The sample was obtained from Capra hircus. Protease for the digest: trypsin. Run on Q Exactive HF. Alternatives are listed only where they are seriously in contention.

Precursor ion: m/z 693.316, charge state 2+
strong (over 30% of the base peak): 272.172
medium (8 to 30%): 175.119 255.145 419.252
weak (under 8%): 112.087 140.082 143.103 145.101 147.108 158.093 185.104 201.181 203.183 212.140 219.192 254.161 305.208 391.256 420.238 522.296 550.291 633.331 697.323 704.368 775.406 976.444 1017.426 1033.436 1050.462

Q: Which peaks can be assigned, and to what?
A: y1 (175.12), y2 (272.17), b1 (419.25), b2 (550.29), b3 (697.32), y1-17 (158.09), y2-18 (254.16), y2-17 (255.15), b3-64 (633.33), b4-64 (704.37), b7-64 (1050.46), a1 (391.26), a2 (522.30), immonium R-17 (112.09), tag ion (305.21)

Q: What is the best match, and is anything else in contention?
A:
1. [iTRAQ8plex]-NMM[Oxidation]AAC[Carbamidomethyl]DPR (prob. 0.98)

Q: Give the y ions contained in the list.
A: y1 and y2.

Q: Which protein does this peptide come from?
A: Tubulin beta chain (TUBB3, A0A452G940), residues 298 to 306; it is shared, with other genes numbering 9.

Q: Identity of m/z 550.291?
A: m/z 550.291, ion b2, the first 2 residues (NM), charge 1+.

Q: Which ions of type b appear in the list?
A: b1, b2 and b3.